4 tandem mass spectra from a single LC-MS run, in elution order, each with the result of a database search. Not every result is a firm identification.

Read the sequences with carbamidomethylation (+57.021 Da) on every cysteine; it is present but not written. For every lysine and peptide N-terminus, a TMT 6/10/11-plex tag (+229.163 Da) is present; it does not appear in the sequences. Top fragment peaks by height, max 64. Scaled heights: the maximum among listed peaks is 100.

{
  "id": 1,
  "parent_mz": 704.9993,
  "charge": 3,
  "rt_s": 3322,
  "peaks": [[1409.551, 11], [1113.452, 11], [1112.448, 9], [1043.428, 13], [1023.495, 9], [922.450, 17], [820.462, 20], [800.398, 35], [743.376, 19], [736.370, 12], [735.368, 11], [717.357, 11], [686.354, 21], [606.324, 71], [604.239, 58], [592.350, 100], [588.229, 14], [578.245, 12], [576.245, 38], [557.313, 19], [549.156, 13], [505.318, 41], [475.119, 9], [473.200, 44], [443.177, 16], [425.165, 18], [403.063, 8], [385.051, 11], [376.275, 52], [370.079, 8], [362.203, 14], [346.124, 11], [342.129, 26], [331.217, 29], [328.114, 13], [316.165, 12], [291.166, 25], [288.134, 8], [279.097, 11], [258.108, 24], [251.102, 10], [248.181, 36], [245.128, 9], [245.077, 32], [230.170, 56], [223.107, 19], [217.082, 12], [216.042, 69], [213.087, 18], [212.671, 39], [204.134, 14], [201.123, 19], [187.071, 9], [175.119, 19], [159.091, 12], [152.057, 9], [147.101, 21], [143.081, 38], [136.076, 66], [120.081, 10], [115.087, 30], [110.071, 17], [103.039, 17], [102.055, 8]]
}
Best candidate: TPEEGGY(ph)SYDISEK [98%]
Calculated monoisotopic mass: 2111.9706 Da
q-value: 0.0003
Species: Homo sapiens
What each peak is:
mz,ion
102.055,E immonium
136.076,Y immonium
216.042,Y(ph) immonium
230.170,intact tag
331.217,b1
376.275,y1
505.318,y2
557.313,b3
592.350,y3
686.354,b4
743.376,b5
800.398,b6
820.462,y5
1043.428,b7
1112.448,b8-H2O
1113.452,b8-H2O isotope

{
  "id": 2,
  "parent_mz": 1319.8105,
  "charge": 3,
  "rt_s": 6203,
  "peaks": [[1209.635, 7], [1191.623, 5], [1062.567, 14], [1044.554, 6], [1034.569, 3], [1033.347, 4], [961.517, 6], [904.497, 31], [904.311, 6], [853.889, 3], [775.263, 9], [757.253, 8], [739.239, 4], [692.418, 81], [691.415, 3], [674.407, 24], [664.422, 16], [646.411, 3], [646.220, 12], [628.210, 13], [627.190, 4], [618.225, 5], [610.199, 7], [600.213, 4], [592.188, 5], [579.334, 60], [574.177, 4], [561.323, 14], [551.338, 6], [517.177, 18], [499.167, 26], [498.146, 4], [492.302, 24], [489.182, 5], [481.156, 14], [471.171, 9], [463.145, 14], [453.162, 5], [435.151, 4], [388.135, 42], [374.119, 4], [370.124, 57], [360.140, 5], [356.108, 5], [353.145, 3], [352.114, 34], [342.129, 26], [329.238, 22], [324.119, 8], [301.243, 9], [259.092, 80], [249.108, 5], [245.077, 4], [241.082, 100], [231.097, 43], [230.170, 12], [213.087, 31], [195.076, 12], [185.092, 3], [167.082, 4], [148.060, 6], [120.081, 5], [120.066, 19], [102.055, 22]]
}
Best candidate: VYSLPDGTFS(ph)S(ph)DEDEEEEEEEEEEEEEEET [65%]; VYSLPDGTFSS(ph)DEDEEEEEEEEEEEEEEET(ph) [10%]; VYSLPDGTFS(ph)SDEDEEEEEEEEEEEEEEET(ph) [10%]
Species: Homo sapiens
What each peak is, taking the likeliest candidate:
mz,ion
102.055,y1-H2O
120.066,y1
120.081,F immonium
230.170,intact tag
231.097,y2-H2O
249.108,y2
301.243,a1
329.238,b1
356.108,internal-EDE-H2O
360.140,y3-H2O
370.124,internal-EEE-H2O
374.119,internal-EDE
388.135,internal-EEE
489.182,y4-H2O
492.302,b2
517.177,internal-EEEE
551.338,a3
561.323,b3-H2O
579.334,b3
618.225,y5-H2O
664.422,a4
674.407,b4-H2O
692.418,b4
904.497,b6
961.517,b7
1034.569,a8
1044.554,b8-H2O
1062.567,b8
1191.623,b9-H2O
1209.635,b9

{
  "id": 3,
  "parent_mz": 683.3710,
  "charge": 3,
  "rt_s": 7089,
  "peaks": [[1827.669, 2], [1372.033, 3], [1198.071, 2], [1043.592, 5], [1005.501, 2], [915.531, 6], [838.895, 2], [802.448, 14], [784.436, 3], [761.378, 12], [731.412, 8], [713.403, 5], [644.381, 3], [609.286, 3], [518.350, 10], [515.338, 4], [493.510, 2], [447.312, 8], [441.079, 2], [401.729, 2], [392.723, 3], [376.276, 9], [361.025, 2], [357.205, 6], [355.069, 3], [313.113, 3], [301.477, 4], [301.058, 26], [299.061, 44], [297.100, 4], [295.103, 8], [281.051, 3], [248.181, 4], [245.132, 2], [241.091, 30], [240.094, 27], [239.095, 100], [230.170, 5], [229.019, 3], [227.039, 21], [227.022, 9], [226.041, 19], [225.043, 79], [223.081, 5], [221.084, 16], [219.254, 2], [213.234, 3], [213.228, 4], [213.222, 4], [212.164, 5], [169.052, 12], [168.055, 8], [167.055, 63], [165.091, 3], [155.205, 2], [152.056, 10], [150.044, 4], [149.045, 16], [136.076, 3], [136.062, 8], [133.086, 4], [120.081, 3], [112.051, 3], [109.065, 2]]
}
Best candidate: TLAESALQMLY(ph)AAK [90%]
Calculated monoisotopic mass: 2047.0831 Da
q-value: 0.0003
Species: Homo sapiens
What each peak is:
mz,ion
136.076,Y immonium
230.170,intact tag
376.276,y1
447.312,y2
515.338,b3
518.350,y3
644.381,b4
713.403,b5-H2O
731.412,b5
761.378,y4
784.436,b6-H2O
802.448,b6
915.531,b7
1005.501,y6
1043.592,b8

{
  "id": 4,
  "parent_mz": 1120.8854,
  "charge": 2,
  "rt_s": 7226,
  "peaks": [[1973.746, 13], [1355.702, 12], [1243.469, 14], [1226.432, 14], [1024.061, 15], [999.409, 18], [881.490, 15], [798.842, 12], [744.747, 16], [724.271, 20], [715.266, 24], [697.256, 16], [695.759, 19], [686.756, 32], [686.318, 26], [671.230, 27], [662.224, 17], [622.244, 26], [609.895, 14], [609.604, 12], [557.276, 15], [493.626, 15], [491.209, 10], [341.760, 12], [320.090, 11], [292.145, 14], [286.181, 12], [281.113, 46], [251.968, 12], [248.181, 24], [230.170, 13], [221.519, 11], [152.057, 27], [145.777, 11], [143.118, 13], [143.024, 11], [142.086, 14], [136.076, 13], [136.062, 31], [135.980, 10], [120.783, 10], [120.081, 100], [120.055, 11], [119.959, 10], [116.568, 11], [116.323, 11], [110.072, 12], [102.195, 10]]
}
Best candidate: EES(ph)EES(ph)DEDM(ox)GFGLFD [90%]
Calculated monoisotopic mass: 2239.7632 Da
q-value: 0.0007
What each peak is:
mz,ion
120.081,F immonium
230.170,intact tag
281.113,y2
320.090,internal-DM(ox)G
557.276,b3-H3PO4
686.318,b4-H3PO4
1226.432,b8-H3PO4

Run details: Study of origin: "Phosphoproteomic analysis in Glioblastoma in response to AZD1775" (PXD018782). Sample: Homo sapiens. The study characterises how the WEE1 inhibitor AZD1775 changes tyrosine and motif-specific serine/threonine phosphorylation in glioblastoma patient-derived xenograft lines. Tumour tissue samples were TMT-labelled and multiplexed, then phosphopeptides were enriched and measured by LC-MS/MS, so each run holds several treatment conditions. The sample: strain: patient-derived xenograft line GBM84; material: glioblastoma xenograft tumour tissue; health: glioblastoma; method: TMT6plex labelling. Digested with trypsin. Fragmentation: HCD.